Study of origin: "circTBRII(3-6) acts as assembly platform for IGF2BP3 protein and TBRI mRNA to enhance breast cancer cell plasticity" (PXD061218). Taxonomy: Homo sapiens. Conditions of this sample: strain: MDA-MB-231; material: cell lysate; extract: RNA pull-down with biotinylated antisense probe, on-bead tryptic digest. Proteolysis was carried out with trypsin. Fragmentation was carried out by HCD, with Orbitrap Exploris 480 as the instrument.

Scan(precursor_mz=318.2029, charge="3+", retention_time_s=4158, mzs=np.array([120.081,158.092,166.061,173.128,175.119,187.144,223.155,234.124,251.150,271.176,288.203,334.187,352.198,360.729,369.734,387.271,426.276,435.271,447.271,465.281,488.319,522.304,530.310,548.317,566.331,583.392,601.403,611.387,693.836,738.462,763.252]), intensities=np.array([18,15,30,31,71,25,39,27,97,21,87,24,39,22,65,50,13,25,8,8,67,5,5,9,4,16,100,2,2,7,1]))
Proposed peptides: {"TLHLTVLR": "99%"}
PTMs: none; Elemental formula: C43H77N13O11; Monoisotopic mass: 951.5866 Da; Bond coverage: 7 of 7; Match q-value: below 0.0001; Neutral mass: 951.587 Da; Stretches of unproven order: none
Fragment annotation: y(1) = 175.12 | y(2) = 288.20 | y(3) = 387.27 | y(4) = 488.32 | y(5) = 601.40 | y(6) = 738.46 | y(6)(2+) = 369.73 | y(7)(2+) = 426.28 | b(3) = 352.20 | b(4) = 465.28 | b(5) = 566.33 | y(1)-NH3 = 158.09 | y(2)-NH3 = 271.18 | y(5)-H2O = 583.39 | y(6)-H2O(2+) = 360.73 | b(3)-H2O = 334.19 | b(4)-H2O = 447.27 | b(5)-H2O = 548.32 | a(2) = 187.14 | int(LH-CO) = 223.16 | int(LH) = 251.15